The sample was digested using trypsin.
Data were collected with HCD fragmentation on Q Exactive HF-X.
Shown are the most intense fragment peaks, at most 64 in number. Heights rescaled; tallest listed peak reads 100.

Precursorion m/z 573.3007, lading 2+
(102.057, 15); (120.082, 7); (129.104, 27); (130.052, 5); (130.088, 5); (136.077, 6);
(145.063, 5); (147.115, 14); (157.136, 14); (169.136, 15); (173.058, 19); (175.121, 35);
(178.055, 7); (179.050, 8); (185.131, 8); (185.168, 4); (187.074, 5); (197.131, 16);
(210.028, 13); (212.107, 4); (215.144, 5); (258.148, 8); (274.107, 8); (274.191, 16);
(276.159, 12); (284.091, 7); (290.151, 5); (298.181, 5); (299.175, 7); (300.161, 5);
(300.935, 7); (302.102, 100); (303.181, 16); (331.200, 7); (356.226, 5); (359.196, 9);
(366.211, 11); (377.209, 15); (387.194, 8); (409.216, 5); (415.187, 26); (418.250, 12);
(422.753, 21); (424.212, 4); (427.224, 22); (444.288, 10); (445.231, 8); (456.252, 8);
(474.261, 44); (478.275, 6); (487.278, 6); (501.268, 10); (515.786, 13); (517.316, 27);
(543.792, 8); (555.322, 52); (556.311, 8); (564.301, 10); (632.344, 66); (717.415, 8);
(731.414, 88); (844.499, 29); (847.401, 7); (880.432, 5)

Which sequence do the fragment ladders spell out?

With m/z 573.3007 and charge 2+, the precursor has a neutral mass of 1144.587 Da.

Start at 19.018 (water plus a proton) and follow the y series from the C-terminus:
y1 175.121: +156.103 = R
y2 290.151: +115.030 = D
y3 418.250: +128.099 = K
y4 517.316: +99.066 = V
y5 632.344: +115.028 = D
y6 731.414: +99.070 = V
y7 844.499: +113.085 = L/I
From the end of the y ladder to the whole peptide (MH+): 301.10 = perhaps D + W (order unknown)

b series, N-terminal end first, starting from the mass of a proton (1.007):
b2 173.058: +172.051 = perhaps D + G (order unknown)
b3 302.102: +129.044 = E
b4 415.187: +113.085 = L/I

So far the sequence reads [172.051 Da]ELVDVKDR, with masses in place of the unread parts. Mass does not tell L from I, so L stands for either.

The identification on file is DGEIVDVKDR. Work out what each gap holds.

DG accounts for the 172.051 gap (calc. 172.048).
Peptide mass: 1144.572 Da (calculated).

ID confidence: secure, 99%
Peak annotations:
- 102.057: E immonium
- 145.063: a2
- 173.058: b2
- 175.121: y1
- 187.074: GE internal
- 274.107: a3
- 284.091: b3-H2O
- 290.151: y2
- 300.161: GEI internal
- 302.102: b3
- 366.211: y6²⁺
- 387.194: a4
- 415.187: b4
- 418.250: y3
- 422.753: y7²⁺
- 478.275: y8-H2O²⁺
- 487.278: y8²⁺
- 515.786: y9²⁺
- 517.316: y4
- 564.301: precursor-H2O²⁺
- 632.344: y5
- 731.414: y6
- 844.499: y7